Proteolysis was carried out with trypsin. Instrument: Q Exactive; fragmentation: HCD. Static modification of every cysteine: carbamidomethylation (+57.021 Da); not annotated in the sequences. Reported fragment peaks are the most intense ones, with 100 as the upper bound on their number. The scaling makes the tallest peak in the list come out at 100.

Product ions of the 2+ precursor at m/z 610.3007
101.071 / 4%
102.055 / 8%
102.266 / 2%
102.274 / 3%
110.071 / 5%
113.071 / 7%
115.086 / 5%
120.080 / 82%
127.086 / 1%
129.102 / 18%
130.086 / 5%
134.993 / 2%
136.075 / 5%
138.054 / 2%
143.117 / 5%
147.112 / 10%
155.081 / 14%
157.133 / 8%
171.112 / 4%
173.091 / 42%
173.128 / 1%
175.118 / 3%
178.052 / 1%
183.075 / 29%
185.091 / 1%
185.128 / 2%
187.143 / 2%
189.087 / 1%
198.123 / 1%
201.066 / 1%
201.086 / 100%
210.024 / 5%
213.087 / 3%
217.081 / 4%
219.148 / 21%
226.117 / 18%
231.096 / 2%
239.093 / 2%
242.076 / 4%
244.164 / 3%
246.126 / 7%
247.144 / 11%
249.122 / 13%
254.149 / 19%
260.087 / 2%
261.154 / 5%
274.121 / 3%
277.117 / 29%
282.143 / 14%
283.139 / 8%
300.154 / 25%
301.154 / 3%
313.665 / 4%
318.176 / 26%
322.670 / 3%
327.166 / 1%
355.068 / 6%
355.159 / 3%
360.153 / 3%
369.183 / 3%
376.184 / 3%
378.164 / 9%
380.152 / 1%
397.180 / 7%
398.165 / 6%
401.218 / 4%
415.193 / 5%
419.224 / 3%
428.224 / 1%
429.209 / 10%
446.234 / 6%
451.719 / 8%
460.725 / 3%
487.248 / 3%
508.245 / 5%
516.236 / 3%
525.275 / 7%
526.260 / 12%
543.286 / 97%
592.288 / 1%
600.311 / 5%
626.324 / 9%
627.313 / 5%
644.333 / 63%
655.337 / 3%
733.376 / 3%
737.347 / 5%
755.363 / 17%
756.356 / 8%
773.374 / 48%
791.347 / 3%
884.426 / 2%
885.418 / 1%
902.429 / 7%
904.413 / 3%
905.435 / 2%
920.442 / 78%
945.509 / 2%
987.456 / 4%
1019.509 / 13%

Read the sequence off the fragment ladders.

The neutral mass of the precursor (m/z 610.3007, 2+) is 1218.587 Da.

y series read C-terminus first; origin at water plus a proton (19.018):
y1 147.112: +128.094 = K
y2 261.154: +114.042 = N
y3 318.176: +57.022 = G
y4 446.234: +128.058 = Q
y5 543.286: +97.052 = P
y6 644.333: +101.047 = T
y7 773.374: +129.041 = E
y8 920.442: +147.068 = F
y9 1019.509: +99.067 = V
Going from the last y ion to the whole peptide (MH+): 200.09 = possibly A + E

Series: b; read from: N-terminus; start: a proton (1.007):
b2 201.086: +200.079 = possibly A + E
b3 300.154: +99.068 = V
b 902.429: +602.275 = an unread stretch
Going from the last b ion to the whole peptide (MH+ minus water): 299.15 = possibly L/I + W

These steps get as far as <200.079>VFETPQGNK, leaving the gaps open.

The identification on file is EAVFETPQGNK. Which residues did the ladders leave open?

EA weighs 200.080, for the gap of 200.079.
The whole peptide comes to 1218.588 Da, against 1218.587 measured.

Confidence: near certain
Fragment ions: 101.07 immonium Q | 102.06 a1 | 120.08 immonium F | 129.10 y1-H2O | 130.09 y1-NH3 | 143.12 int(AV-CO) | 147.11 y1 | 171.11 int(AV) | 173.09 a2 | 183.08 b2-H2O | 198.12 int(PQ-CO) | 201.09 b2 | 213.09 int(ET-H2O) | 219.15 int(VF-CO) | 226.12 int(PQ) | 231.10 int(ET) | 247.14 int(VF) | 249.12 int(FE-CO) | 261.15 y2 | 277.12 int(FE) | 282.14 b3-H2O | 283.14 int(PQG) | 300.15 b3 | 313.67 y6-H2O++ | 318.18 y3 | 322.67 y6++ | 327.17 int(TPQ) | 360.15 int(FET-H2O) | 376.18 int(VFE) | 378.16 int(FET) | 397.18 int(PQGN) | 428.22 y4-H2O | 429.21 b4-H2O | 446.23 y4 | 451.72 y8-H2O++ | 460.73 y8++ | 526.26 y5-NH3 | 543.29 y5 | 626.32 y6-H2O | 644.33 y6 | 755.36 y7-H2O | 756.36 b7-H2O | 773.37 y7 | 902.43 b8 | 920.44 y8 | 1019.51 y9